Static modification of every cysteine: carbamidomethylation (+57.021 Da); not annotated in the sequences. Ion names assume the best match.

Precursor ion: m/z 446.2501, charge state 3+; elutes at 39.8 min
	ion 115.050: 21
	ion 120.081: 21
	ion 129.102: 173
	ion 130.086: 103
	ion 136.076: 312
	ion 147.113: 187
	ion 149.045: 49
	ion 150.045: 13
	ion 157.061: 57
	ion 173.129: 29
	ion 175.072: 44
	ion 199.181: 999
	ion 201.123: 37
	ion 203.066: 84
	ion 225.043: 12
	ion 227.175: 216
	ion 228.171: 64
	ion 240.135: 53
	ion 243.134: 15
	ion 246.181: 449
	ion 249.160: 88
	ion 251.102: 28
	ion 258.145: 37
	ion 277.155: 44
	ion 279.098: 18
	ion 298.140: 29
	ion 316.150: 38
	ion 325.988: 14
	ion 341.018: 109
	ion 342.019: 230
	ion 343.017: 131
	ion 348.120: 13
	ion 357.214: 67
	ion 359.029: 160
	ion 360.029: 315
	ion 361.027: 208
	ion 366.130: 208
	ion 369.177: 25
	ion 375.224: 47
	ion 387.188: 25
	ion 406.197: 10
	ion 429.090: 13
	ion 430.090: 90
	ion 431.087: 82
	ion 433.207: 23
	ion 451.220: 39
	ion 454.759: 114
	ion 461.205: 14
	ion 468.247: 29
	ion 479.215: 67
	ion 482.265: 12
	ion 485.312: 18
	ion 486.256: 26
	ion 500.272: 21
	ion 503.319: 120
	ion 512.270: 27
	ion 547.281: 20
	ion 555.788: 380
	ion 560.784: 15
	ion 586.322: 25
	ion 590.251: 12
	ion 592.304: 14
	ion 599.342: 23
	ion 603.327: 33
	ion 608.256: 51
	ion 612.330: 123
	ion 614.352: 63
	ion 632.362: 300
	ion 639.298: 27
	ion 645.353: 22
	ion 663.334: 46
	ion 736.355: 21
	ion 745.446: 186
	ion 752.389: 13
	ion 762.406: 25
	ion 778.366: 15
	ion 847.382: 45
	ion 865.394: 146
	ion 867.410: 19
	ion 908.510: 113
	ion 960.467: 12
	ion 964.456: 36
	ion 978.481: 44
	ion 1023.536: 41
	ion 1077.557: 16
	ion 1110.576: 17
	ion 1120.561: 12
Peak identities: y1-H2O = 129.10, y1-NH3 = 130.09, imm(Y) = 136.08, y1 = 147.11, internal LS-CO = 173.13, internal SD-CO = 175.07, a2 = 199.18, internal LS = 201.12, internal SD = 203.07, b2 = 227.18, y2-H2O = 228.17, internal EK-H2O = 240.14, internal IE = 243.13, y2 = 246.18, internal YI-CO = 249.16, internal DY-CO = 251.10, internal EK = 258.15, internal YI = 277.16, internal DY = 279.10, internal LSD-H2O = 298.14, internal LSD = 316.15, internal SDY-H2O = 348.12, y3-H2O = 357.21, internal SDY = 366.13, internal EKE-H2O = 369.18, y3 = 375.22, internal EKE = 387.19, internal YIE = 406.20, y7++ = 454.76, internal LSDY = 479.22, y4-H2O = 485.31, internal EKEV = 486.26, internal IEKE = 500.27, y4 = 503.32, y8++ = 512.27, y9++ = 555.79, b5 = 592.30, y10-H2O++ = 603.33, y10++ = 612.33, y5-H2O = 614.35, y5 = 632.36, y6 = 745.45, y7 = 908.51, y8 = 1023.54, y9 = 1110.58
Sequence: LLSDYIEKEVK [almost certain, 99%]
Molecular formula: C61H101N13O20
Monoisotopic mass: 1335.7286 Da
Explained intensity: 69%
Cleavages seen: 10 of 10
Taxon: Homo sapiens

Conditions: Sample: Homo sapiens. Digestion protease: trypsin. The peptide ions were fragmented by HCD.